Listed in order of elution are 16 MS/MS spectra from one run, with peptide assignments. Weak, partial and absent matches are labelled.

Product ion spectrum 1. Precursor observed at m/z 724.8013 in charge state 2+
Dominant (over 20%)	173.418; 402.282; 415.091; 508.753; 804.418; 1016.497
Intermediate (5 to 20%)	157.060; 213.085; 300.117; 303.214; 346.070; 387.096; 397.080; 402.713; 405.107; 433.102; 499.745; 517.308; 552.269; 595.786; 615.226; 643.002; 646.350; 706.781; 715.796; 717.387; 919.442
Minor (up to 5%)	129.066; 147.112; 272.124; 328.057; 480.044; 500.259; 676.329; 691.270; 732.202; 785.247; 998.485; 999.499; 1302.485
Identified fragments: y(1) +K at 147.112 | y(2) +R at 303.214 | y(3) +V at 402.282 | y(4) +D at 517.308 | y(5) +E at 646.350 | y(6) +A at 717.387 | y(7) +S at 804.418 | y(7)++ at 402.713 | y(8) +D at 919.442 | y(9) +P at 1016.497 | y(9)++ at 508.753 | y(10)++ +S at 552.269 | y(11)++ +S at 595.786 | b(3) +C[Carboxymethyl]D[Dehydrated]S at 346.070 | b(4) +S at 433.102 | b(12) at 1302.485 | y(9)-H2O at 998.485 | y(9)-H2O++ at 499.745 | b(3)-H2O at 328.057 | b(4)-H2O at 415.091 | a(4) at 405.107 | precursor-H2O++ at 715.796 | int PD at 213.085 | int SSP at 272.124 | int SPD at 300.117 | int PDSAED at 615.226
Peptide: C[Carboxymethyl]D[Dehydrated]SSPDSAEDVRK, probability 90%
Molecular formula: C56H89N17O26S
Monoisotopic mass: 1447.5885 Da
Neutral mass: 1447.588 Da
Residues the ladder does not order: C1-D2

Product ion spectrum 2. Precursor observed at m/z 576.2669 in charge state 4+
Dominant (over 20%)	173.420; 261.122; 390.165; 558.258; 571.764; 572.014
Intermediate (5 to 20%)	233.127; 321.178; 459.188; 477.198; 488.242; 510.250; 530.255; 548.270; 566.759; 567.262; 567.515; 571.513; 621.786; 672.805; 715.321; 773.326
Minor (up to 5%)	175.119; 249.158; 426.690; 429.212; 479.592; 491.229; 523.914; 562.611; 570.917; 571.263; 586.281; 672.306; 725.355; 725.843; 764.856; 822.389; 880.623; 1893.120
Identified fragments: y(1) +R at 175.119 | y(5) at 715.321 | y(6)++ +H at 426.690 | y(9)++ +YLN at 621.786 | y(10)++ +T at 672.306 | y(12)++ +GK at 764.856 | y(12)+++ at 510.250 | y(13)++ +N[Deamidated] at 822.389 | b(5) at 571.263 | b(7) +SN[Deamidated] at 773.326 | b(10)++ +GKT at 530.255 | b(13)++ +YLN at 725.355 | precursor-H2O++++ at 571.513 | precursor-NH3++++ at 571.764 | precursor-NH3++++ 13C at 572.014 | y(10)++ 13C at 672.805
Peptide: RPVC[Carboxymethyl]GSN[Deamidated]GKTYLNHC[Carboxymethyl]ELHR picked at isotope +1, probability 85%
Molecular formula: C95H149N31O32S2
Monoisotopic mass: 2300.0426 Da
Protein's organism: Homo sapiens
Neutral mass: 2301.038 Da (M+1 peak)
Residues the ladder does not order: R1-G5, G8-K9, Y11-N13, C15-H18

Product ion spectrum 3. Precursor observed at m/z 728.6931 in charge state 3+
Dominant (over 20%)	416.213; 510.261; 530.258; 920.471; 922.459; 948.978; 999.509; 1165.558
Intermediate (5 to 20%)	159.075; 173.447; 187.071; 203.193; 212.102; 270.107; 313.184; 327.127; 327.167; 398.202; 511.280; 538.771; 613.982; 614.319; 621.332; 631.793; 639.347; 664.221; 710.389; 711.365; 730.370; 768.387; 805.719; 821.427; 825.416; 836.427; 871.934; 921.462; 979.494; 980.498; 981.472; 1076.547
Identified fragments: y(8) at 768.387 | y(9) +G at 825.416 | y(10) +P at 922.459 | y(11)++ +P at 510.261 | y(12) +G at 1076.547 | y(12)++ at 538.771 | y(18)++ at 836.427 | y(19)++ +A at 871.934 | y(20)++ +P at 920.471 | y(21)++ +G at 948.978 | y(22)++ +T at 999.509 | b(2) +GE at 187.071 | b(13) at 1165.558 | y(7)-H2O++ at 327.167 | y(12)-NH3++ at 530.258 | b(3)-H2O at 270.107 | b(4)-H2O at 327.127 | a(2) at 159.075
Peptide: GETGPAGRPGEVGPPGPP[Oxidation]GPAGEK, probability 35%
Neutral mass: 2183.057 Da

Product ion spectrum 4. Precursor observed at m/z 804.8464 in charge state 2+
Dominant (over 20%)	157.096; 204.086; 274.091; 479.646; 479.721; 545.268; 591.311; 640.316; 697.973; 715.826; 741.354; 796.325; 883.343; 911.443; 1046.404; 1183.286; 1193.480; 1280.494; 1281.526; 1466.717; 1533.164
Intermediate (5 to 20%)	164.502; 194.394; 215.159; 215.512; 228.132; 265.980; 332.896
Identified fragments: y(7) at 796.325 | y(8) +S at 883.343 | y(9) +Y at 1046.404 | y(10) +F at 1193.480 | y(11) +S at 1280.494 | b(2) +VG at 157.096 | b(3) +A at 228.132 | b(6)-H2O at 545.268
Peptide: VGATSFYSTC[Carboxymethyl]QSN[Deamidated]GK, probability 90% or VGATSFYSTC[Carboxymethyl]Q[Deamidated]SNGK, probability 5%
The doubt is over which residue is modified.
Molecular formula: C67H101N17O27S
Monoisotopic mass: 1607.6774 Da
Protein's organism: Homo sapiens
Neutral mass: 1607.678 Da
Residues the ladder does not order: V1-G2, T9-K15

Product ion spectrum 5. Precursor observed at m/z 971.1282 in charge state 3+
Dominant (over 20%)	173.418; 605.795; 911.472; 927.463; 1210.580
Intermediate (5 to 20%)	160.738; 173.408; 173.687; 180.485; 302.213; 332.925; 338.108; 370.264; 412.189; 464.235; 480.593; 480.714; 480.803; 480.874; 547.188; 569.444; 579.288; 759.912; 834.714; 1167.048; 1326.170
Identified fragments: y(10) at 927.463 | y(10)++ at 464.235 | y(13) +PGE at 1210.580 | y(13)++ at 605.795 | y(25)++ at 1167.048 | b(8) at 579.288
Peptide: GPPGAAGAPGPQGFQGPAGEPGEP[Oxidation]GQTGPAGAR, probability 30%
Neutral mass: 2910.363 Da

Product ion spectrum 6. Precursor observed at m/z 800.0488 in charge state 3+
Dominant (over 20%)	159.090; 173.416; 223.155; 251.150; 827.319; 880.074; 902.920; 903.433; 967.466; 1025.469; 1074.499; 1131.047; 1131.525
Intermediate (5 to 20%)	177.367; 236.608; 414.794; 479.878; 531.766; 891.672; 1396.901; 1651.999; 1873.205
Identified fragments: -
Peptide: unidentified
Neutral mass: 2397.125 Da

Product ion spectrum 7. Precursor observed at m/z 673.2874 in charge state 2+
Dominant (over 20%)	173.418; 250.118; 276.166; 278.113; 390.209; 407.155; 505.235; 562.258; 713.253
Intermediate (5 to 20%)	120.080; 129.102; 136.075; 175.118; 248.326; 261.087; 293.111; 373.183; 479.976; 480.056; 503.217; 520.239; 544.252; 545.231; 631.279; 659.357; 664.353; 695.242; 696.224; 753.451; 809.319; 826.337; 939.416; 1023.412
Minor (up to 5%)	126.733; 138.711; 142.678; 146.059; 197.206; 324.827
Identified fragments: y(1) +R at 175.118 | y(2) +T at 276.166 | y(3) +N at 390.209 | y(4) +D at 505.235 | y(5) +G at 562.258 | y(6) +C[Trioxidation] at 713.253 | y(7) +L at 826.337 | y(8) +L at 939.416 | b(2) +NY at 278.113 | b(3) +E at 407.155 | b(4) +L at 520.239 | y(3)-NH3 at 373.183 | y(5)-H2O at 544.252 | y(5)-NH3 at 545.231 | y(6)-H2O at 695.242 | y(6)-NH3 at 696.224 | b(2)-NH3 at 261.087 | b(4)-NH3 at 503.217 | a(2) at 250.118 | int YE at 293.111 | Y immonium at 136.075
Peptide: NYELLC[Trioxidation]GDNTR, probability 90%
Molecular formula: C53H84N16O23S
Monoisotopic mass: 1344.5616 Da
Protein's organism: Bos taurus
Neutral mass: 1344.560 Da
Residues the ladder does not order: N1-Y2

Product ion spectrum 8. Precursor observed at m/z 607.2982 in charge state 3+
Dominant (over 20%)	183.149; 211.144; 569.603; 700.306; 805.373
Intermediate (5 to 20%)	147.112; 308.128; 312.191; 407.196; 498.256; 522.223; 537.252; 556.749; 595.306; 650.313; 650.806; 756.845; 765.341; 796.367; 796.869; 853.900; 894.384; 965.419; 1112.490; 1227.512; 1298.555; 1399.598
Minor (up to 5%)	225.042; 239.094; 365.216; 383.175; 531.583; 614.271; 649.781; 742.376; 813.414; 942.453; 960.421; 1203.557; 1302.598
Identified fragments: y(1) +K at 147.112 | y(2) +C[Carboxymethyl] at 308.128 | y(3) +V at 407.196 | y(4) +D at 522.223 | y(5) +K at 650.313 | y(6) +D at 765.341 | y(6)++ at 383.175 | y(7) +E at 894.384 | y(8) +A at 965.419 | y(9) +F at 1112.490 | y(9)++ at 556.749 | y(10) +D at 1227.512 | y(11) +A at 1298.555 | y(11)++ at 649.781 | y(12) +T at 1399.598 | y(12)++ at 700.306 | y(13)++ +L at 756.845 | y(14)++ +P at 805.373 | y(14)+++ at 537.252 | y(15)++ +P at 853.900 | y(15)+++ at 569.603 | b(2) +LP at 211.144 | y(14)-H2O++ at 796.367 | y(14)-NH3++ at 796.869 | a(2) at 183.149 | int PLT at 312.191 | int PLTAD at 498.256 | int PPLTAD at 595.306
Peptide: LPPLTADFAEDKDVC[Carboxymethyl]K, probability 99%
Molecular formula: C80H126N18O28S
Monoisotopic mass: 1818.8710 Da
Protein's organism: Bos taurus
Neutral mass: 1818.873 Da
Residues the ladder does not order: none

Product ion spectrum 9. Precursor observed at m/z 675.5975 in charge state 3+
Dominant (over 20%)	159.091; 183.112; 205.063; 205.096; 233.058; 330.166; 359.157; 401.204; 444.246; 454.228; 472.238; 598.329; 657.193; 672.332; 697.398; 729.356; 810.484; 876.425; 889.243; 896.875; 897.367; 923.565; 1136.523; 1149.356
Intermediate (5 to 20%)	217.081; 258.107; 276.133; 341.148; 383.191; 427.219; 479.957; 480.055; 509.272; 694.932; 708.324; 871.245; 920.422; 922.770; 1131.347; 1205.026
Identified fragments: y(3)++ +AFK at 183.112 | y(5) +SG at 509.272 | y(6) +Y at 672.332 | y(7) +G at 729.356 | y(8) +F at 876.425 | y(10) +PY at 1136.523 | y(15)++ at 896.875 | b(2) +C[Carboxymethyl]A at 233.058 | b(7) at 889.243 | b(9) +PY at 1149.356 | b(7)-H2O at 871.245 | b(9)-H2O at 1131.347 | a(2) at 205.063 | int GAF at 276.133
Peptide: C[Carboxymethyl]AC[Carboxymethyl]S[Formyl]NHEPYFGYSGAFK, probability 35%
Neutral mass: 2023.771 Da

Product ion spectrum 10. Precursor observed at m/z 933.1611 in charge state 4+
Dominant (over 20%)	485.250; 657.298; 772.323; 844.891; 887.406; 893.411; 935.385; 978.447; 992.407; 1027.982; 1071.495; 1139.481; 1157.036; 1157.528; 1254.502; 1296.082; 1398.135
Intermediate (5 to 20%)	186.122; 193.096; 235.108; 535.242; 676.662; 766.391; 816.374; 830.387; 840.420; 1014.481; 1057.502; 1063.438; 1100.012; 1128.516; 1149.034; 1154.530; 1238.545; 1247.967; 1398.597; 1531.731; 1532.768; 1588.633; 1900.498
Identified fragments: y(3) +FYR at 485.250 | y(5) +GD at 657.298 | y(6) +D at 772.323 | y(7) +Y at 935.385 | y(8) +G at 992.407 | y(9) +F at 1139.481 | y(10) +D at 1254.502 | y(14) at 1588.633 | b(9) at 830.387 | b(10) +G at 887.406 | b(13) +PP[Oxidation]G at 1154.530 | b(18)++ at 816.374 | b(19)++ +G at 844.891 | b(20)++ +P at 893.411 | b(22)++ +P[Oxidation]G at 978.447 | b(23)++ +V at 1027.982 | b(24)++ +S at 1071.495 | b(25)++ +G at 1100.012 | b(26)++ +G at 1128.516 | b(27)++ +G at 1157.036 | b(28)++ +Y at 1238.545 | b(29)++ +D at 1296.082 | b(31)++ +FG at 1398.135 | b(27)++ 13C at 1157.528
Peptide: GPQGHQGPAGPP[Oxidation]GP[Oxidation]P[Oxidation]GPPGPP[Oxidation]GVSGGGYDFGYDGDFYR, probability 30% or GPQGHQGPAGP[Oxidation]PGPP[Oxidation]GPP[Oxidation]GPP[Oxidation]GVSGGGYDFGYDGDFYR, probability 30%
The doubt is over which residue is modified.
Neutral mass: 3728.615 Da

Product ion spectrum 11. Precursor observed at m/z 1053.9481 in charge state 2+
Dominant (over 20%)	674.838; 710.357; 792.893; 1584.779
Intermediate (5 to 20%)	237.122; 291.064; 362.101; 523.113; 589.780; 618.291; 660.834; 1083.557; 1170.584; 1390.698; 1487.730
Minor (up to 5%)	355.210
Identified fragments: y(2) +AF at 237.122 | y(11) at 1083.557 | y(12) +S at 1170.584 | y(15) +PGY at 1487.730 | y(16) +P at 1584.779 | y(16)++ at 792.893 | b(2) +C[Carboxymethyl]E at 291.064 | b(3) +A at 362.101 | b(4) +C[Carboxymethyl] at 523.113
Peptide: C[Carboxymethyl]EAC[Carboxymethyl]PPGYSGPTHQGVGLAF, probability 90%
Molecular formula: C91H131N23O31S2
Monoisotopic mass: 2105.8823 Da
Protein's organism: Homo sapiens
Neutral mass: 2105.882 Da
Residues the ladder does not order: C1-E2, P6-Y8, G10-L18, A19-F20

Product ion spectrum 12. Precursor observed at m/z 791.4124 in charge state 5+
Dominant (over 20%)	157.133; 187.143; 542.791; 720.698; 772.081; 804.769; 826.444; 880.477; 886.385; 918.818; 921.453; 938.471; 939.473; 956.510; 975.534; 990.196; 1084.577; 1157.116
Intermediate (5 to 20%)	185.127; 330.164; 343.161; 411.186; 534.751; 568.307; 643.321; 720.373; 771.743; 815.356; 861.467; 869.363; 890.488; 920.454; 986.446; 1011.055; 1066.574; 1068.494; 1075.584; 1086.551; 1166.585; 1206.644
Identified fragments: y(10) at 1084.577 | y(10)++ at 542.791 | y(15)++ at 826.444 | y(16)++ +K at 890.488 | y(18)++ +GL at 975.534 | y(19)++ +A at 1011.055 | y(20)++ +E at 1075.584 | y(21)++ +Y at 1157.116 | y(21)+++ at 771.743 | y(22)++ +V at 1206.644 | y(22)+++ at 804.769 | y(24)+++ +GL at 861.467 | y(25)+++ +G at 880.477 | y(26)+++ +D at 918.818 | y(27)+++ +L at 956.510 | y(28)+++ +T at 990.196 | b(2) +AI at 185.127 | b(8) at 815.356 | b(9) +A at 886.385 | y(10)-H2O at 1066.574 | b(9)-NH3 at 869.363 | b(11)-H2O at 1068.494 | a(2) at 157.133 | int TLD at 330.164 | int NN[Deamidated]L at 343.161 | int PNN[Deamidated]LK at 568.307 | y(21)+++ 13C at 772.081
Peptide: AISNNEADAVTLDGGLVYEAGLKPNN[Deamidated]LKPVVAEFHGTK, probability 45% or AISNNEADAVTLDGGLVYEAGLKPN[Deamidated]NLKPVVAEFHGTK, probability 40%
The doubt is over which residue is modified.
Protein's organism: Bos taurus
Neutral mass: 3952.026 Da

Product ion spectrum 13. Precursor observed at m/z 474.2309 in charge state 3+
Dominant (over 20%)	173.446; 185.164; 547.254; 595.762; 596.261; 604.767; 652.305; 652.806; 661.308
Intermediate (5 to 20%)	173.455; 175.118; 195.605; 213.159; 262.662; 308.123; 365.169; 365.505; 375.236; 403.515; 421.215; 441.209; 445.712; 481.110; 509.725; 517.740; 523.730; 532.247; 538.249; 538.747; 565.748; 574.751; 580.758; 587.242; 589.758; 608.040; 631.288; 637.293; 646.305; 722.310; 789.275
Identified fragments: y(1) +R at 175.118 | y(3) +LS at 375.236 | y(8)++ at 547.254 | y(8)+++ at 365.169 | y(9)++ +D at 604.767 | y(9)+++ at 403.515 | y(10)++ +L at 661.308 | y(10)+++ at 441.209 | b(2) +VL at 213.159 | y(8)-H2O++ at 538.249 | y(9)-H2O++ at 595.762 | y(10)-H2O++ at 652.305 | a(2) at 185.164 | y(9)-H2O++ 13C at 596.261 | y(10)-H2O++ 13C at 652.806
Peptide: VLDQYIFELSR with a calcium ion in place of two protons (+37.947 Da); the site is not settled, probability 90%
Protein's organism: Bos taurus
Neutral mass: 1419.671 Da

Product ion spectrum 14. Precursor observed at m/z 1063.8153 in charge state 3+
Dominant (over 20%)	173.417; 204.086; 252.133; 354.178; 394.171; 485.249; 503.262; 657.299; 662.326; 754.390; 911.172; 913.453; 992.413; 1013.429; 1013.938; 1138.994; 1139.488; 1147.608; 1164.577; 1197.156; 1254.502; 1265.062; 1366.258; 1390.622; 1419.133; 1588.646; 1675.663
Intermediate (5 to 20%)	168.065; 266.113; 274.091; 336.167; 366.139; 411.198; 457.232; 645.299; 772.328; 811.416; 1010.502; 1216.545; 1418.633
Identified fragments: y(3) +FYR at 485.249 | y(5) +GD at 657.299 | y(6) +D at 772.328 | y(8) +GY at 992.413 | y(9) +F at 1139.488 | y(10) +D at 1254.502 | y(14) at 1588.646 | y(15) +S at 1675.663 | y(19)++ at 1013.429 | y(22)++ +PPG at 1138.994 | y(29)++ at 1418.633 | b(4) at 354.178 | b(5) +G at 411.198 | b(8) +PPG at 662.326 | b(11) +PPG at 913.453 | b(12) +P at 1010.502 | b(14) +PG at 1164.577 | b(3)-NH3 at 266.113 | b(4)-H2O at 336.167 | b(5)-NH3 at 394.171 | b(8)-NH3 at 645.299 | int GPP at 252.133 | int PPGPPG at 503.262 | y(19)++ 13C at 1013.938 | y(29)++ 13C at 1419.133
Peptide: QGPAGPPGPPGPPGPPGVSGGGYDFGYDGDFYR, probability 90%
Molecular formula: C146H197N37O45
Monoisotopic mass: 3188.4264 Da
Protein's organism: Homo sapiens
Neutral mass: 3188.424 Da
Residues the ladder does not order: Q1-A4, P6-G8, P9-G11, P13-G14, P15-V18, G20-Y23, G26-Y27, G29-D30, F31-R33

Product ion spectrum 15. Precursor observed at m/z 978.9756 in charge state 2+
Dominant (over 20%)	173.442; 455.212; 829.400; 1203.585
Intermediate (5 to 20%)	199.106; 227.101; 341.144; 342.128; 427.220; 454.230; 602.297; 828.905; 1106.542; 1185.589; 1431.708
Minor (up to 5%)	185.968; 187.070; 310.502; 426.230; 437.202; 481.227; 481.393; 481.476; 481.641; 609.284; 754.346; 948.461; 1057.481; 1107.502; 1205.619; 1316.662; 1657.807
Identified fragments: y(5) at 609.284 | y(10) at 1106.542 | y(11) +P at 1203.585 | y(11)++ at 602.297 | y(12) +L at 1316.662 | y(13) +N[Deamidated] at 1431.708 | y(15) +PE at 1657.807 | y(15)++ at 829.400 | b(2) +DA at 187.070 | b(9) at 948.461 | y(11)-H2O at 1185.589 | int PE-CO at 199.106 | int PE at 227.101 | int PEN[Deamidated] at 342.128 | int IPEN[Deamidated] at 455.212
Peptide: DAIPEN[Deamidated]LPPLTADFAEDK, probability 90%
Molecular formula: C87H133N19O32
Monoisotopic mass: 1955.9364 Da
Protein's organism: Bos taurus
Neutral mass: 1955.937 Da
Residues the ladder does not order: D1-A2, P4-E5, L10-D13, F14-K18

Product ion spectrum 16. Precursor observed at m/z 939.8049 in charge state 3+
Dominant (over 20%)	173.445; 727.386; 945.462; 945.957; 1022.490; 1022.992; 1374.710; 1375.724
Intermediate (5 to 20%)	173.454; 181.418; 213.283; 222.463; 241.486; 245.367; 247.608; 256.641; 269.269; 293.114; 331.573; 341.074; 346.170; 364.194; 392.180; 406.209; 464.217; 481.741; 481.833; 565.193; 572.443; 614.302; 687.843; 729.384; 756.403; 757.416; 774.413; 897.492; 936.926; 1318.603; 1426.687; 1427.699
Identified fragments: y(7) at 727.386 | y(7)++ at 364.194 | y(9) +GI at 897.492 | y(15) at 1426.687 | y(20)++ at 945.462 | y(22)++ +PG at 1022.490 | b(8) at 774.413 | b(8)-H2O at 756.403 | int PGPPG at 406.209 | y(20)++ 13C at 945.957 | y(22)++ 13C at 1022.992 | y(15) 13C at 1427.699
Peptide: GFTGLQGLPGPPGPN[Deamidated]GEQGSAGIPGPFGPR, probability 55% or GFTGLQGLPGPPGPNGEQ[Deamidated]GSAGIPGPFGPR, probability 5%
The doubt is over which residue is modified.
Neutral mass: 2816.393 Da

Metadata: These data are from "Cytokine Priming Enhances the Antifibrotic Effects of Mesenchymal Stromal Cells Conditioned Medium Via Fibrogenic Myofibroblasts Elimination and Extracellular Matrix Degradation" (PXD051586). Sample organism: Homo sapiens. Experimental condition: strain: adipose-derived mesenchymal stromal cells; material: conditioned medium; treatment: none (resting); extract: proteins retained on 3 kDa filter. Proteins were cut into peptides with trypsin. Mass spectrometer used: Orbitrap Fusion.